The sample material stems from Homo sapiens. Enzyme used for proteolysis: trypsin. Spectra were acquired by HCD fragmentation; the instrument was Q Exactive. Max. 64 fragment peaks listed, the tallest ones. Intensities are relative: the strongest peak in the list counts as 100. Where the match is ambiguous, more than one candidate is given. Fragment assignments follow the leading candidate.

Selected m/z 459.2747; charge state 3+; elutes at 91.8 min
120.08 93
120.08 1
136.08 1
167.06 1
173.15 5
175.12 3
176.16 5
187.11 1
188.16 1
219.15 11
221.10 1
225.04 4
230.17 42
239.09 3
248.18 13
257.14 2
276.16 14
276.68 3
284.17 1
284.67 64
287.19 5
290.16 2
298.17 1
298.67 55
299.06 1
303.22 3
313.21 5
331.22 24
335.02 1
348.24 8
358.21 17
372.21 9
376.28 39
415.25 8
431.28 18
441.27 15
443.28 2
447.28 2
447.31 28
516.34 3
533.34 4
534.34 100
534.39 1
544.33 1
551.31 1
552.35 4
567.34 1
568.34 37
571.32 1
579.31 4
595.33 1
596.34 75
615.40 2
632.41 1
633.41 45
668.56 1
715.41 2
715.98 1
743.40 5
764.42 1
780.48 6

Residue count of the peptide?
It has 8 residues.

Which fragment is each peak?
- 376.28: y1 +K(+229.16)
- 447.31: y2 +A
- 534.34: y3 +S
- 633.41: y4 +V
- 780.48: y5 +F
- 331.22: b1 +(+229.16)-T
- 596.34: b3 +QH
- 298.67: b3²⁺
- 743.40: b4 +F
- 372.21: b4²⁺
- 516.34: y3-H2O
- 615.40: y4-H2O
- 441.27: b2-H2O
- 579.31: b3-NH3
- 290.16: b3-NH3²⁺
- 303.22: a1
- 431.28: a2
- 568.34: a3
- 715.41: a4
- 187.11: internal VS
- 120.08: F immonium
- 230.17: whole tag

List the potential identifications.
(+229.16)-TQHFVSAK(+229.16) - 0.99

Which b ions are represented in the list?
b1, b3 and b4.

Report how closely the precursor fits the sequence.
m/z calculated: 459.2748. Resulting error: -0.2 ppm.

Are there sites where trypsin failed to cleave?
Zero.